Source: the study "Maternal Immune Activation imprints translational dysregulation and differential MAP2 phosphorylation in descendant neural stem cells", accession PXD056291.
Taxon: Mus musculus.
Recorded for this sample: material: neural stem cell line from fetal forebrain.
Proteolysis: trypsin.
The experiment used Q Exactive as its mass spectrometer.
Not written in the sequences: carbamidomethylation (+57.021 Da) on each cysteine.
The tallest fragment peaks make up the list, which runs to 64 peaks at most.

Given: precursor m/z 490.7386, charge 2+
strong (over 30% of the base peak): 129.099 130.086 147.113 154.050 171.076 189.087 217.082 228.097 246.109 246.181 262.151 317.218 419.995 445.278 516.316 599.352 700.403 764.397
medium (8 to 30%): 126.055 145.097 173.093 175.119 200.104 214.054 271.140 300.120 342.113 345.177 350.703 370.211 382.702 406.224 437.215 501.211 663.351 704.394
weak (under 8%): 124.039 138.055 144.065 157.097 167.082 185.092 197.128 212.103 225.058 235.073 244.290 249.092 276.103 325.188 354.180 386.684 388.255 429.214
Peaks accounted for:
147.11,y1
246.18,y2
317.22,y3
388.26,y4
445.28,y5
516.32,y6
663.35,y7
764.40,y8
382.70,y8++
217.08,b2
130.09,y1-NH3
599.35,y7-CH4SO
700.40,y8-CH4SO
350.70,y8-CH4SO++
300.12,b3-H2O
189.09,a2
200.10,int AGA
249.09,int TM(+15.99)
271.14,int AGAA
276.10,int M(+15.99)AG
Proposed peptide: SETM(+15.99)AGAAVK
Certainty: high, 99%
Modified residues: oxidation on M4; Calculated monoisotopic mass: 979.4644 Da; Precursor error: -1.8 ppm; Matched intensity: 59%; Backbone bonds with an ion: 8 of 9; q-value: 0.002; Observed mass: 979.463 Da; Cleavage: one end was not made by the enzyme; Order taken from the database: S1-E2